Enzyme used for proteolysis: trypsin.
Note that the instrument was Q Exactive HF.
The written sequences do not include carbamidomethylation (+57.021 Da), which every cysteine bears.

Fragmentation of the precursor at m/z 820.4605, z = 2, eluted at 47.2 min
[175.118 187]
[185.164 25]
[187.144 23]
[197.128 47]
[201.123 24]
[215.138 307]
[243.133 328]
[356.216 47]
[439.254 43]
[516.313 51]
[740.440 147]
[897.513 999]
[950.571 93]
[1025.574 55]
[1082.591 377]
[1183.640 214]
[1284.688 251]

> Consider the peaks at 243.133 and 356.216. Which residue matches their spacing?
The distance between the peaks is 113.083, which fits the residue mass of leucine or isoleucine (L/I), 113.084.

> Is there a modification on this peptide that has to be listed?
No, nothing to report.

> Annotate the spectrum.
175.12: y1, 516.31: y4, 897.51: y8, 1025.57: y9, 1082.59: y10, 1183.64: y11, 1284.69: y12, 243.13: b2, 356.22: b3, 439.25: b4-H2O, 215.14: a2

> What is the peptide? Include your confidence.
{"ELLTTGQPNAVLVER": 0.90}

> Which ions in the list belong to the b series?
b2 and b3.

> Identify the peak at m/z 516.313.
m/z 516.313: y4, the last 4 residues (LVER), charge 1+.